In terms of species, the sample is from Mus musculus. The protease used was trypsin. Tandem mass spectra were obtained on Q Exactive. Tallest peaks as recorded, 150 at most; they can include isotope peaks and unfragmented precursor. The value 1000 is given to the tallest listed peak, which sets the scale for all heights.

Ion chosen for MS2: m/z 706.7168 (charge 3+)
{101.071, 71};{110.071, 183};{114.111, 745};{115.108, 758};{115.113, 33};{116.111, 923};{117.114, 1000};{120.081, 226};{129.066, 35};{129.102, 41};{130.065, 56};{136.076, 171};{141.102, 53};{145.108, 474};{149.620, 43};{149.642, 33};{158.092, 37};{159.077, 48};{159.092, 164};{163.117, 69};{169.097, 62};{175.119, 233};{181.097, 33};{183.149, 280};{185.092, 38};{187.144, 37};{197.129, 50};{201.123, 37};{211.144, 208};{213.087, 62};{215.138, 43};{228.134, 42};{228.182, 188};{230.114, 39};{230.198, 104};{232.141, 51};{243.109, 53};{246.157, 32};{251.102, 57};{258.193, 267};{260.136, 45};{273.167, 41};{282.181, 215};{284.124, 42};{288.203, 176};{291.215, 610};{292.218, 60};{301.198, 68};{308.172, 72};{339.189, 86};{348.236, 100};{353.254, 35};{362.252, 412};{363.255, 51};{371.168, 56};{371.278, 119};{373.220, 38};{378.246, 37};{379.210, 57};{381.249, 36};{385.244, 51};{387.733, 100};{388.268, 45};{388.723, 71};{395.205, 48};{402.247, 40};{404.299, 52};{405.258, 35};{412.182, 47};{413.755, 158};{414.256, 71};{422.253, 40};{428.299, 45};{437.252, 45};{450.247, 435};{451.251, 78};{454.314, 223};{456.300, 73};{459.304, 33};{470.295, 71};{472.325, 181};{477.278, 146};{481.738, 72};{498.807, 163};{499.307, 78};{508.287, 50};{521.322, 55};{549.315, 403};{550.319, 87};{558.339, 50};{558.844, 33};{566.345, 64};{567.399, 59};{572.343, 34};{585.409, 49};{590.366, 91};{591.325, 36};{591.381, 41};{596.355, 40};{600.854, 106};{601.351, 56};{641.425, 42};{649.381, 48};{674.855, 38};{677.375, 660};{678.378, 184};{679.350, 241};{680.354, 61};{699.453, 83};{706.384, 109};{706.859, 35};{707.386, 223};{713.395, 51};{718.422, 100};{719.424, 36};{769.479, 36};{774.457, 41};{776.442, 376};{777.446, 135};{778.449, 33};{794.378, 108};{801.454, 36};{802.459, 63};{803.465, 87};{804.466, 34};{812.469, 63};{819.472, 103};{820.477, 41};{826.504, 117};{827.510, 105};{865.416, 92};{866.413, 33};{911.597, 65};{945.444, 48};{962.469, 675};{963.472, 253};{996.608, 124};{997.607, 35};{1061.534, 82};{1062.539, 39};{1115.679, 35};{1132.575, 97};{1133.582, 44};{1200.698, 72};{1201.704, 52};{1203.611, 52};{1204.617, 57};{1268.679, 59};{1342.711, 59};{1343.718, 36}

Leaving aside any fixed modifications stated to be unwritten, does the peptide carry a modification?
Yes. Modification list: an iTRAQ 4-plex tag on the N-terminus.

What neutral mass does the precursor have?
2117.129 Da, found by subtracting 1.00728 from the m/z and multiplying the difference by 3.

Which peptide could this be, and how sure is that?
(itraq4)-YAAVQVPIAVPADQTFQR [high]

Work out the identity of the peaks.
101.071 [immonium Q], 114.111 [reporter], 115.108 [reporter], 115.113 [reporter], 116.111 [reporter], 117.114 [reporter], 120.081 [immonium F], 136.076 [immonium Y], 145.108 [tag ion], 158.092 [y1-NH3+], 175.119 [y1+], 282.181 [internal PIA], 284.124 [internal PAD], 308.172 [b1+], 379.210 [b2+], 381.249 [internal VPIA], 412.182 [internal PADQ], 422.253 [a3+], 450.247 [b3+], 451.251 [b3+ isotope], 481.738 [y8++], 521.322 [a4+], 549.315 [b4+], 550.319 [b4+ isotope], 649.381 [a5+], 677.375 [b5+], 678.378 [b5+ isotope], 679.350 [y5+], 680.354 [y5+ isotope], 776.442 [b6+], 777.446 [b6+ isotope], 778.449 [b6+ 2nd isotope], 794.378 [y6+], 865.416 [y7+], 866.413 [y7+ isotope], 945.444 [y8-NH3+], 962.469 [y8+], 963.472 [y8+ isotope], 1061.534 [y9+], 1062.539 [y9+ isotope], 1132.575 [y10+], 1133.582 [y10+ isotope], 1342.711 [y12+], 1343.718 [y12+ isotope]

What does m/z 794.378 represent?
The ion observed at m/z 794.378 is y6+. It represents the last 6 residues (DQTFQR), charge 1+.

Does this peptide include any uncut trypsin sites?
None were missed.

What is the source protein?
Isoform 2 of Calcium-binding tyrosine phosphorylation-regulated protein (Cabyr, Q9D424-2), residues 294 to 311.